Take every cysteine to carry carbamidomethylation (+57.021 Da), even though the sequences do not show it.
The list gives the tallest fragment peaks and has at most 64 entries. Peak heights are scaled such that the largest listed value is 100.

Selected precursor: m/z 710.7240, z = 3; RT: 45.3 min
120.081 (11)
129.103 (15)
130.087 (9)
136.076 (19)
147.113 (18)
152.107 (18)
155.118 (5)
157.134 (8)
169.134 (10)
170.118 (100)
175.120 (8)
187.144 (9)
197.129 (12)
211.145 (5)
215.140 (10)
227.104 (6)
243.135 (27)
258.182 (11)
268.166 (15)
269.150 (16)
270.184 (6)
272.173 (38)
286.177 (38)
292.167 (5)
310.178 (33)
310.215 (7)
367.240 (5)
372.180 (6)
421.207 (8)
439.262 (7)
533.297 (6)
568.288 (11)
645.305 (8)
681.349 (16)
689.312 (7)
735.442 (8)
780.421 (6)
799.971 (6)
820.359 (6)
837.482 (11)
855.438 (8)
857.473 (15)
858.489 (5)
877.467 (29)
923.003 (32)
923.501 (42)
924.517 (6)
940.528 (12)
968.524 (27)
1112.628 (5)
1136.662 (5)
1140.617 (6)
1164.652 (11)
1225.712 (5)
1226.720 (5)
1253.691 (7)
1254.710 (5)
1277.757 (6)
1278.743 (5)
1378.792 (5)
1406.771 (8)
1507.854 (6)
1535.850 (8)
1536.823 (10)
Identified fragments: y1 +K at 147.113 | y2 +Y at 310.178 | y5 +LEE at 681.349 | y6 +V at 780.421 | y7 +P at 877.467 | y12 2+ at 735.442 | y13 2+ +E at 799.971 | y14 2+ +D at 857.473 | y15 2+ +M at 923.003 | b2 +AK(hib) at 286.177 | b9 at 1140.617 | b10 +I at 1253.691 | y1-H2O at 129.103 | y1-NH3 at 130.087 | y2-H2O at 292.167 | y3-H2O at 421.207 | b2-H2O at 268.166 | b2-NH3 at 269.150 | b14-H2O 2+ at 837.482 | a2 at 258.182 | int(IPV) at 310.215 | int(LEE) at 372.180 | imm. Y at 136.076 | y15 2+ 13C at 923.501
Likeliest peptide: AK(hib)MDELRPLIPVLEEYK
Posterior probability: 90%
Close rivals: none found
Elemental formula: C97H160N22O29S
Calculated monoisotopic mass: 2129.1442 Da
Precursor mass error: +2.8 ppm
Source protein: Noelin (Olfm1, O88998)
Position in protein: 156-172
Taxon: Mus musculus
Observed mass: 2129.150 Da
Order not fixed by the main ion series: A1-K2, L6-L9, L13-E15

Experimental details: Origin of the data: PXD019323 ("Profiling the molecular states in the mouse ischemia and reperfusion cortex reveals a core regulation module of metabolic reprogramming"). The sample is from Mus musculus. Cleaved with trypsin. MS2 spectra: HCD, acquired on Q Exactive Plus.